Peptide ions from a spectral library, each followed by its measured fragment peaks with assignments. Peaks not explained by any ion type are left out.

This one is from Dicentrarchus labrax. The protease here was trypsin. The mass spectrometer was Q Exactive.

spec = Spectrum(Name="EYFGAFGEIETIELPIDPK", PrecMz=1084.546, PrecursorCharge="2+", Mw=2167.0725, ms2=[(226.1548, 131, "y2-18"), (244.1656, 889, "y2"), (265.1181, 323, "a2"), (275.1023, 102, "b2-18"), (276.1342, 368, "internal FGA"), (293.1136, 185, "b2"), (326.1708, 436, "internal PID"), (334.1397, 114, "internal FGE"), (359.1930, 102, "y3"), (422.1720, 188, "b3-18"), (439.2545, 135, "internal LPID"), (479.1928, 321, "b4-18"), (550.2298, 253, "b5-18"), (568.2408, 97, "b5"), (569.3302, 999, "y5"), (682.4142, 245, "y6"), (811.4559, 160, "y7"), (924.5406, 93, "y8"), (1025.5884, 150, "y9"), (1154.6293, 178, "y10"), (1267.7170, 118, "y11"), (1453.7773, 192, "y13"), (1600.8524, 104, "y14"), (1601.8488, 118, "y14 isotope")])
Confidence: very strong

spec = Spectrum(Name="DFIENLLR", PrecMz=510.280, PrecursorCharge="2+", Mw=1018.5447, ms2=[(84.0450, 12, "imm E-18"), (86.0970, 587, "imm L/I"), (88.0399, 48, "a1"), (112.0872, 11, "imm R-17"), (120.0809, 214, "imm F"), (158.0922, 20, "y1-17"), (175.1189, 156, "y1"), (215.1387, 60, "internal IE-28"), (235.1076, 999, "a2"), (243.1345, 48, "internal IE"), (244.0928, 26, "internal EN"), (245.0918, 20, "b2-18"), (263.1025, 267, "b2"), (271.1760, 27, "y2-17"), (288.2022, 70, "y2"), (357.1774, 50, "internal IEN"), (376.1862, 30, "b3"), (401.2881, 50, "y3"), (470.2602, 17, "internal IENL"), (498.3013, 28, "y4-17"), (515.3302, 237, "y4"), (626.3607, 39, "y5-18"), (627.3475, 23, "y5-17"), (644.3720, 474, "y5"), (757.4550, 265, "y6")])
Confidence: very strong

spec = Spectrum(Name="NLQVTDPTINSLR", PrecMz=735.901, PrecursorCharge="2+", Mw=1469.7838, ms2=[(173.1284, 92, "internal VT-28"), (175.1189, 94, "y1"), (183.1129, 153, "internal VT-18"), (200.1394, 488, "a2"), (201.1232, 42, "internal VT"), (217.0822, 27, "internal TD"), (228.1340, 204, "b2"), (242.1492, 59, "internal LQ"), (339.1659, 67, "b3-17"), (356.1919, 314, "b3"), (375.2341, 52, "y3"), (455.2601, 63, "b4"), (489.2773, 97, "y4"), (602.3600, 27, "y5"), (782.4532, 28, "y7-18"), (800.4615, 999, "y7"), (915.4882, 154, "y8"), (1016.5358, 330, "y9"), (1115.6035, 237, "y10"), (1226.6351, 39, "y11-17"), (1243.6594, 91, "y11")])
Confidence: very strong

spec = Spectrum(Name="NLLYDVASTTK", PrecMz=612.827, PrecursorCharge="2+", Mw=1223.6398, ms2=[(86.0970, 609, "imm L/I"), (87.0557, 27, "a1"), (88.0399, 92, "imm D"), (129.1023, 73, "y1-18"), (130.0863, 34, "y1-17"), (136.0756, 182, "imm Y"), (147.1127, 64, "y1"), (171.1125, 14, "internal VA"), (187.1078, 28, "internal DV-28"), (199.1804, 39, "internal LL-28"), (200.1393, 999, "a2"), (211.1076, 22, "b2-17"), (215.1024, 24, "internal DV"), (227.1756, 24, "internal LL"), (228.1342, 419, "b2"), (248.1605, 65, "y2"), (249.1594, 55, "internal LY-28"), (277.1542, 16, "internal LY"), (279.0976, 36, "internal YD"), (286.1392, 23, "internal DVA"), (313.2229, 16, "a3"), (323.2076, 46, "b3-18"), (324.1915, 41, "b3-17"), (331.1976, 21, "y3-18"), (341.2181, 301, "b3"), (349.2077, 85, "y3"), (378.1654, 51, "internal YDV"), (392.1811, 61, "internal LYD"), (418.2295, 21, "y4-18"), (436.2399, 166, "y4"), (449.2029, 31, "internal YDVA"), (507.2771, 139, "y5"), (606.3453, 135, "y6"), (703.3618, 14, "y7-18"), (721.3719, 175, "y7"), (866.4244, 26, "y8-18"), (884.4350, 361, "y8"), (979.5010, 14, "y9-18"), (997.5193, 204, "y9")])
Confidence: very strong

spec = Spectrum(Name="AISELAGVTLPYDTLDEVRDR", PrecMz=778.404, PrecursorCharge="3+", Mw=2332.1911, ms2=[(175.1191, 600, "y1"), (183.1129, 116, "internal IS-18"), (183.1494, 180, "internal LP-28"), (185.1286, 621, "b2"), (187.1442, 223, "internal TL-28"), (189.0869, 183, "internal SE-28"), (197.1287, 105, "internal TL-18"), (199.0714, 109, "internal SE-18"), (201.1234, 164, "internal IS"), (211.1441, 127, "internal LP"), (215.1392, 125, "internal TL"), (217.0820, 589, "internal SE"), (240.1342, 170, "internal GVT-18"), (254.1498, 191, "b3-18"), (258.1447, 287, "internal GVT"), (272.1609, 183, "b3"), (312.1555, 240, "internal ISE-18"), (329.1829, 96, "internal AGVT"), (330.1656, 478, "internal ISE"), (376.1499, 204, "internal PYD"), (383.1925, 435, "b4-18"), (401.2032, 408, "b4"), (486.2932, 105, "a5"), (500.2462, 105, "internal DEVR"), (502.2621, 367, "y8^2+"), (514.2872, 103, "b5"), (545.3123, 146, "y4"), (656.3470, 197, "y5-18"), (674.3564, 327, "y5"), (689.8334, 585, "y11^2+"), (705.3076, 179, "internal PYDTLD"), (746.3740, 183, "y12^2+"), (796.8986, 556, "y13^2+"), (846.4351, 183, "y14^2+"), (874.9451, 999, "y15^2+"), (910.4627, 839, "y16^2+"), (967.0046, 281, "y17^2+"), (967.5070, 470, "y17^2+ isotope"), (985.5094, 102, "y8-18"), (986.4981, 115, "y8-17"), (1003.5173, 244, "y8"), (1075.0430, 385, "y19^2+"), (1360.6482, 116, "y11-18"), (1361.6417, 321, "y11-17"), (1378.6631, 270, "y11"), (1574.7681, 106, "y13-18"), (1575.7794, 118, "y13-18 isotope")])
Confidence: very strong